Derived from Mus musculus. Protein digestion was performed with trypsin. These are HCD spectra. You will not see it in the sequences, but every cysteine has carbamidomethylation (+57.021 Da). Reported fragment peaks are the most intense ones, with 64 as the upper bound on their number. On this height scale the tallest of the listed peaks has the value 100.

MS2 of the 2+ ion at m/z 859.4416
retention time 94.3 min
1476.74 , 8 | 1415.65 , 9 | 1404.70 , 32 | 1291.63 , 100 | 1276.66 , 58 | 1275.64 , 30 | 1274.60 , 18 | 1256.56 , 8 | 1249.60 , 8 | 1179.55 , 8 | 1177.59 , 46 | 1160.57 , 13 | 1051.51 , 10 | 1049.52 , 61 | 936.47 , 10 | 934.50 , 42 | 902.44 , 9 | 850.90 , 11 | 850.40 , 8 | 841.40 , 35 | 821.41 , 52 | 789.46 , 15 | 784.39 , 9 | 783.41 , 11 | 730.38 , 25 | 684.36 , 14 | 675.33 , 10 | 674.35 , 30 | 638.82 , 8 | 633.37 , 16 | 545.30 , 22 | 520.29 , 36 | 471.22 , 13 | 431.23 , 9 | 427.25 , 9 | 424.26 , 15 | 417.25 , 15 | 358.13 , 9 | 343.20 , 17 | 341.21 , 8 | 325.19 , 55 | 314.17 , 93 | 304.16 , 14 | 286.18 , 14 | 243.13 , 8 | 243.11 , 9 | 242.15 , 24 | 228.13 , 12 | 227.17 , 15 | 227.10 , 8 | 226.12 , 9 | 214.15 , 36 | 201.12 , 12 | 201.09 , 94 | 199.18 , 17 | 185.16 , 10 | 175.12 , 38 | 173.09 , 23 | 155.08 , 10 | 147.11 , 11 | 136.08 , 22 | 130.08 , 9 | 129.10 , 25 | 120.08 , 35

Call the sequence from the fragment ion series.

The precursor ion (m/z 859.4416, charge 2+) has a neutral mass of 1716.869 Da.

y ions in order from the C-terminus, measured from water plus a proton (19.018):
y1 175.12: +156.10 = R
y2 304.16: +129.04 = E
y3 417.25: +113.09 = L/I
y4 545.30: +128.05 = Q
y5 674.35: +129.05 = E
y6 821.41: +147.06 = F
y7 934.50: +113.09 = L/I
y8 1049.52: +115.02 = D
y9 1177.59: +128.07 = Q
y10 1291.63: +114.04 = N
y11 1404.70: +113.07 = L/I
Mass difference, last y ion to MH+: 313.18 = residues not identified by this step

The b ladder begins at 1.007 (a proton) and is read from the N-terminus:
b2 201.09: +200.08 = perhaps A + E (order unknown)
b3 314.17: +113.08 = L/I
b4 427.25: +113.08 = L/I
b ion 784.39: +357.14 = residues not identified by this step

Putting the steps together: {200.08}LLNQDLFEQLER. This is not a full sequence. I and L are not distinguished.

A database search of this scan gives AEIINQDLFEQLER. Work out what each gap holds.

200.08 = AE (calculated 200.080)
Calculated mass 1716.868 Da; observed 1716.869 Da.

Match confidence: very strong
Peak identities: 175.12: y1, 304.16: y2, 417.25: y3, 545.30: y4, 674.35: y5, 821.41: y6, 934.50: y7, 1049.52: y8, 1177.59: y9, 1291.63: y10, 1404.70: y11, 201.09: b2, 314.17: b3, 427.25: b4, 784.39: b7, 1160.57: y9-17, 1274.60: y10-17, 173.09: a2, 286.18: a3, 199.18: II-28 internal, 214.15: QL-28 internal, 227.17: II internal, 228.13: IN internal, 242.15: QL internal, 243.13: EI internal, 471.22: INQD internal, 120.08: immonium F